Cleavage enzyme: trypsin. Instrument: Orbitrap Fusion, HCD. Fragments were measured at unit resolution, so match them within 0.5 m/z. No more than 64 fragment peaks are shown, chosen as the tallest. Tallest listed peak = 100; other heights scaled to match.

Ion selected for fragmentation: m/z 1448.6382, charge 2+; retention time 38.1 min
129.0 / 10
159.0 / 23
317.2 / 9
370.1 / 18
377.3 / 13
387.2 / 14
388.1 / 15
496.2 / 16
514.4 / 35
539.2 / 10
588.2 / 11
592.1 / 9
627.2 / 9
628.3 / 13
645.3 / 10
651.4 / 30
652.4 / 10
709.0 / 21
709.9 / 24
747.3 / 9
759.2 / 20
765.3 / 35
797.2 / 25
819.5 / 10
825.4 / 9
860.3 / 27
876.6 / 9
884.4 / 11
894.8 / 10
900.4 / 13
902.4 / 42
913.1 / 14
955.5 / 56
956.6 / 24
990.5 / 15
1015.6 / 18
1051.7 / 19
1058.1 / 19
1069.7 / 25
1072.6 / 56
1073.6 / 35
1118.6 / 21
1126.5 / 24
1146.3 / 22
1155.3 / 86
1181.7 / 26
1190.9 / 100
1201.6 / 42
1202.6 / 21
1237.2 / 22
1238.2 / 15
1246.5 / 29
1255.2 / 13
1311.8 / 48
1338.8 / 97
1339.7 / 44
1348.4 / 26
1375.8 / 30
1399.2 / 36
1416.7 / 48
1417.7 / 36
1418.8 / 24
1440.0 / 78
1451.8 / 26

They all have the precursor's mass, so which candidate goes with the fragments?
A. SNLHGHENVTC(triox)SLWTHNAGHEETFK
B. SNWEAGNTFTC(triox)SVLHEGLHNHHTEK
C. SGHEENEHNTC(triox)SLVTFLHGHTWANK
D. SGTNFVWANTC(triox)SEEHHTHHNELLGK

Candidate B, SNWEAGNTFTC(triox)SVLHEGLHNHHTEK. Match counts for b and y ions: 2 for A, 25 for B, 2 for C and 4 for D.

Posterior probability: 85%
Annotated peaks: 159.0 is W immonium; 377.3 is y3; 388.1 is b3; 496.2 is y4-H2O; 514.4 is y4; 588.2 is b5; 627.2 is b6-H2O; 628.3 is b6-NH3; 645.3 is b6; 651.4 is y5; 652.4 is y5 13C; 759.2 is b7; 765.3 is y6; 819.5 is y14++; 860.3 is b8; 884.4 is y7-H2O; 902.4 is y7; 913.1 is b16++; 990.5 is b9-NH3; 1015.6 is y8; 1069.7 is y18++; 1072.6 is y9; 1073.6 is y9 13C; 1126.5 is y19++; 1155.3 is y20++; 1190.9 is y21++; 1201.6 is y10; 1202.6 is y10 13C; 1255.2 is y22++; 1338.8 is y11; 1339.7 is y11 13C; 1348.4 is y23++; 1375.8 is b24++; 1440.0 is p-H2O++; 1451.8 is y12